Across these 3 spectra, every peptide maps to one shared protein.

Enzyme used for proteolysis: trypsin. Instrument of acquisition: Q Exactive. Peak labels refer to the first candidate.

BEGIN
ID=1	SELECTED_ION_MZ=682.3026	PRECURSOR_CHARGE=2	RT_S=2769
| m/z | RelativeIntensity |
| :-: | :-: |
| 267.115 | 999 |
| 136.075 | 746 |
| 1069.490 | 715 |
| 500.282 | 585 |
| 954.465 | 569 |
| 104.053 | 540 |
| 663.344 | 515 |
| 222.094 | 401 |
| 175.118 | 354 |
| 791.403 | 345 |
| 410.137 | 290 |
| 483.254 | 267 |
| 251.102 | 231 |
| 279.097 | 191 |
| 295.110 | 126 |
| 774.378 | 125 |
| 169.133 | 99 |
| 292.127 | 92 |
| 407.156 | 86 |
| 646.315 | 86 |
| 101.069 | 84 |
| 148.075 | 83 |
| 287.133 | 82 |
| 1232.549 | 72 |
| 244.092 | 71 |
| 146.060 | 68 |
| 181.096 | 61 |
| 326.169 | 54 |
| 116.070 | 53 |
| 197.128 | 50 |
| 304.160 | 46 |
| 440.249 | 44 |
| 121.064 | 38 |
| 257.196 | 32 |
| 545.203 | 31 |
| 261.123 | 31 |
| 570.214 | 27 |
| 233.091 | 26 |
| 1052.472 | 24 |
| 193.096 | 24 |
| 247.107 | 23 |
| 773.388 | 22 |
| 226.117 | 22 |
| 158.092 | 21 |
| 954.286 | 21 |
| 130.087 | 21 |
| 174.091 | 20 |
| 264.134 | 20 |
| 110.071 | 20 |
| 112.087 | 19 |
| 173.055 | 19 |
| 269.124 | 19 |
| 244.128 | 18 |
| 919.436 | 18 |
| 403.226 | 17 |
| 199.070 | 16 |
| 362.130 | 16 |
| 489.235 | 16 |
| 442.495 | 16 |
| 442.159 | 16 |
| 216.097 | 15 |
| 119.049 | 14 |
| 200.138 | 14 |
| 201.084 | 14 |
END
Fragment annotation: 175.118 y(1) +R | 304.160 y(2) +E | 403.226 y(3) +V | 500.282 y(4) +P | 663.344 y(5) +Y | 791.403 y(6) +Q | 954.465 y(7) +Y | 1069.490 y(8) +D | 1232.549 y(9) +Y | 295.110 b(2) +MY | 410.137 b(3) +D | 158.092 y(1)-NH3 | 287.133 y(2)-NH3 | 483.254 y(4)-NH3 | 646.315 y(5)-NH3 | 773.388 y(6)-H2O | 774.378 y(6)-NH3 | 1052.472 y(8)-NH3 | 267.115 a(2) | 169.133 int PV-CO | 197.128 int PV | 251.102 int YD-CO | 261.123 int YP | 264.134 int YQ-CO | 279.097 int YD | 292.127 int YQ | 326.169 int PVE | 407.156 int DYQ | 442.159 int YDY | 489.235 int YPVE | 570.214 int YDYQ | 101.069 Imm-Q | 104.053 Imm-M | 112.087 Imm-R-NH3 | 136.075 Imm-Y
Best candidate: MYDYQYPVER (high, 99%)

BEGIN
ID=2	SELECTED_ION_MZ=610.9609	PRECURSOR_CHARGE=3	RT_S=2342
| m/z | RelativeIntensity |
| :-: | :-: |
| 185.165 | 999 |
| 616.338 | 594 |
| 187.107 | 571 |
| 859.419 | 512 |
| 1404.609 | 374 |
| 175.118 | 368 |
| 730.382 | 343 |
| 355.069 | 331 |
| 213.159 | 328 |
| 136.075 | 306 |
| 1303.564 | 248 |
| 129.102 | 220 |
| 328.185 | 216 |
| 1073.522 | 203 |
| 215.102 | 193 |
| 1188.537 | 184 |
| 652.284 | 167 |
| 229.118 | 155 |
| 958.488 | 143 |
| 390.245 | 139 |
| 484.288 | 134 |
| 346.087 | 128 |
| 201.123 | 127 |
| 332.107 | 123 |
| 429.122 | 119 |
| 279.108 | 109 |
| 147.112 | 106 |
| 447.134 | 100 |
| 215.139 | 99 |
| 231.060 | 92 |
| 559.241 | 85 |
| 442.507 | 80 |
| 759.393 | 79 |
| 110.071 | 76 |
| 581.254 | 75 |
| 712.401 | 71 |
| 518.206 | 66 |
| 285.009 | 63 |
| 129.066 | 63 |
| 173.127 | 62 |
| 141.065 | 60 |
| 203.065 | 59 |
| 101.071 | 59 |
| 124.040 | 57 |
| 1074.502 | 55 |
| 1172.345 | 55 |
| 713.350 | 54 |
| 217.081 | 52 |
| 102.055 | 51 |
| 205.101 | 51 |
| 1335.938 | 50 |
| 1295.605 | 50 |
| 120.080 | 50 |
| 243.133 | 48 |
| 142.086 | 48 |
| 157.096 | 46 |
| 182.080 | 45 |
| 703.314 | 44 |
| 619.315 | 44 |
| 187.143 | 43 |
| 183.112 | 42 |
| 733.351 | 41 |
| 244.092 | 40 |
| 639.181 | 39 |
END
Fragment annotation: 175.118 y(1) +R | 390.245 y(3) +SK | 616.338 y(5) +PE | 730.382 y(6) +N | 859.419 y(7) +E | 958.488 y(8) +V | 1073.522 y(9) +D | 1188.537 y(10) +D | 1303.564 y(11) +D | 652.284 y(11)^2 | 1404.609 y(12) +T | 213.159 b(2) +VL | 328.185 b(3) +D | 713.350 y(6)-NH3 | 185.165 a(2) | 173.127 int VT-CO | 183.112 int VT-H2O | 187.107 int DV-CO | 201.123 int VT | 203.065 int DD-CO | 215.102 int DV | 217.081 int TD | 229.118 int LD | 231.060 int DD | 244.092 int EN | 332.107 int TDD | 346.087 int DDD | 447.134 int TDDD | 102.055 Imm-E
Best candidate: VLDVTDDDVENPESKR (high, 99%)

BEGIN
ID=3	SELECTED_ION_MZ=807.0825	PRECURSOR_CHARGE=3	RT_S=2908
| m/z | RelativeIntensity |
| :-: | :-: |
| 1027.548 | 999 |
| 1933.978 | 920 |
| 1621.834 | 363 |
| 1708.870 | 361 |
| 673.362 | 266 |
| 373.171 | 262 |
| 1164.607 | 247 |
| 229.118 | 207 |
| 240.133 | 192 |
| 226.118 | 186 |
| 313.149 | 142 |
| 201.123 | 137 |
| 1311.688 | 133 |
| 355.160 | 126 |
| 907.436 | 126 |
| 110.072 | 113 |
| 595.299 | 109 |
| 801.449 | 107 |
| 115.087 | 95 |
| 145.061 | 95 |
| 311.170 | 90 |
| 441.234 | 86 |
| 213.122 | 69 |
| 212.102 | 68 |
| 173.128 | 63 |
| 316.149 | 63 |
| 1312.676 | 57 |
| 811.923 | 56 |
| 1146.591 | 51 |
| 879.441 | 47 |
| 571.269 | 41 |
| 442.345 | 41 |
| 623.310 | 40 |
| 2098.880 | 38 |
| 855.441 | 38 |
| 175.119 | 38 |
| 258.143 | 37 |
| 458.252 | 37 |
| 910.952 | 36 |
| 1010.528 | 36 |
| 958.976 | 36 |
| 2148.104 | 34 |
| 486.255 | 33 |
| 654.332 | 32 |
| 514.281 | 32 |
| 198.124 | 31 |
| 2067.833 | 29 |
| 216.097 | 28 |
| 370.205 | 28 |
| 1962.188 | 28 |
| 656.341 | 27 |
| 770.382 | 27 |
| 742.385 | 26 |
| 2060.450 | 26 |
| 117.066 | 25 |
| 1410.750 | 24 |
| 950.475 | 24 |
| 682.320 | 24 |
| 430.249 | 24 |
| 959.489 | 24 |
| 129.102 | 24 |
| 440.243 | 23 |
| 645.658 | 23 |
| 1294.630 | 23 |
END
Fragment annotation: 175.119 y(1) +R | 673.362 y(7) | 801.449 y(8) +K | 1027.548 y(10) +PE | 514.281 y(10)^2 | 1164.607 y(11) +H | 1311.688 y(12) +F | 656.341 y(12)^2 | 1410.750 y(13) +V | 1621.834 y(15) +PN | 1708.870 y(16) +S | 1933.978 y(18) +PQ | 145.061 b(2) +GS | 258.143 b(3) +L | 373.171 b(4) +D | 486.255 b(5) +L | 1010.528 y(10)-NH3 | 1146.591 y(11)-H2O | 958.976 y(18)-NH3^2 | 240.133 b(3)-H2O | 355.160 b(4)-H2O | 117.066 a(2) | 173.128 int SL-CO | 198.124 int PQ-CO | 201.123 int SL | 212.102 int PN | 216.097 int QS | 226.118 int PQ | 229.118 int LD | 311.170 int PNV | 313.149 int PQS | 316.149 int SLD | 595.299 int PNVFH | 623.310 int PQSPNV | 110.072 Imm-H
Best candidate: GSLDLPQSPNVFHPEKPSAVGSR (high, 99%)

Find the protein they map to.
Cytoplasmic filament protein A (HMPREF9195_01618, A0AA87TEN0, Treponema medium).

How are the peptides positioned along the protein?
GSLDLPQSPNVFHPEKPSAVGSR (2-24), VLDVTDDDVENPESKR (276-291), MYDYQYPVER (511-520).

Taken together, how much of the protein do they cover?
covered=49; length=680 residues; coverage=7%